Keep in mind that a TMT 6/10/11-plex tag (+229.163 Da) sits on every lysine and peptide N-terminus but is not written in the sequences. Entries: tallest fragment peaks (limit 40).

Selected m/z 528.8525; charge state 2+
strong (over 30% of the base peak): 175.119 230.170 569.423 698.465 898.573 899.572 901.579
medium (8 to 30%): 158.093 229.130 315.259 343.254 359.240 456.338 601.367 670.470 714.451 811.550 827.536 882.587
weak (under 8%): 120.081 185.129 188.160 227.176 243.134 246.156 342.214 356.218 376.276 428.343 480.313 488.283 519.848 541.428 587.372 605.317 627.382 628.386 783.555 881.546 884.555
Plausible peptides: {"LLLEIAR": "leaning, 65%", "LLLELAR": "doubtful, 15%", "ILIEIAR": "doubtful, 15%"}
Observed mass: 1055.690 Da
Identified fragments, assuming the first: y1 +R = 175.119 | y2 +A = 246.156 | y3 +I = 359.240 | y4 +E = 488.283 | y5 +L = 601.367 | y6 +L = 714.451 | b1 +L = 343.254 | b2 +L = 456.338 | b3 +L = 569.423 | b4 +E = 698.465 | b5 +I = 811.550 | b6 +A = 882.587 | y1-NH3 = 158.093 | y2-NH3 = 229.130 | y3-NH3 = 342.214 | a1 = 315.259 | a2 = 428.343 | a3 = 541.428 | a4 = 670.470 | a5 = 783.555 | precursor-H2O^2 = 519.848 | internal-IA = 185.129 | internal-LL = 227.176 | internal-LE = 243.134 | internal-LLE = 356.218 | whole tag = 230.170

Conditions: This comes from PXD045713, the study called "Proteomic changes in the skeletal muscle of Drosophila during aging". organism=Drosophila melanogaster. Sample conditions: run type: fraction series; strain: w1118; material: thorax (skeletal muscle), male; mixed conditions: age 1 week and 8 weeks; fraction: 14. Protease: trypsin. The measurements used Orbitrap Fusion as the mass spectrometer and HCD for fragmentation.